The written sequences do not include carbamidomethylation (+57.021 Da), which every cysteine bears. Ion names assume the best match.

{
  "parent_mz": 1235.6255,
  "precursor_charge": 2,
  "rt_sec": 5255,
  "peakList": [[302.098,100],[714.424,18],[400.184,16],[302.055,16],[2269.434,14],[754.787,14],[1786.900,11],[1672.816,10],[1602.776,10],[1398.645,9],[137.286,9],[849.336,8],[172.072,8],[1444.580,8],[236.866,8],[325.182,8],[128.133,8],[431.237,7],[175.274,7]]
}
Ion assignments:
431.237 → y4
714.424 → y7
1672.816 → y16
172.072 → b2
400.184 → b4
302.098 → int(EGD)
First choice: NGEVIATIAEGDKEDVDLAVNAAR
Conf.: 60%
Alternatives: none of these, probability 40%
Measured neutral mass: 2469.236 Da

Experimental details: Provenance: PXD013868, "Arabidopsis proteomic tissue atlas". Taxon: Arabidopsis thaliana. Sample details: strain: Columbia-0; genotype: wild type. Digest: trypsin. The instrument in this experiment was Q Exactive HF; ions were fragmented by HCD.